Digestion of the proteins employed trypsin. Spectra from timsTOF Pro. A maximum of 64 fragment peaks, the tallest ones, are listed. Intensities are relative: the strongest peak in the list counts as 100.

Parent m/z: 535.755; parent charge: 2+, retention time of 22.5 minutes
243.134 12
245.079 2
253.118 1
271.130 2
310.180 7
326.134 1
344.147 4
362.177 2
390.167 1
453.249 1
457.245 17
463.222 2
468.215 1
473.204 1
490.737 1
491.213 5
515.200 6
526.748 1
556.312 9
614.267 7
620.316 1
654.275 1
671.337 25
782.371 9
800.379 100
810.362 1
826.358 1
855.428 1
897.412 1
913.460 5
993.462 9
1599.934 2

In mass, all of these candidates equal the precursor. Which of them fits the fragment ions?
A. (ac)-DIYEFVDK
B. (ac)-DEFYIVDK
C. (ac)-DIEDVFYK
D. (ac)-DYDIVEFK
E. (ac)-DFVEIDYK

(C)

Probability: 85%
Peaks accounted for: y2 310.180, y3 457.245, y4 556.312, y5 671.337, y6 800.379, y7 913.460, b2 271.130, b4 515.200, b5 614.267, y6-H2O 782.371, b2-H2O 253.118, a2 243.134, precursor-H2O^2+ 526.748, internal ED 245.079, internal EDV-H2O 326.134, internal EDV 344.147, internal EDVF 491.213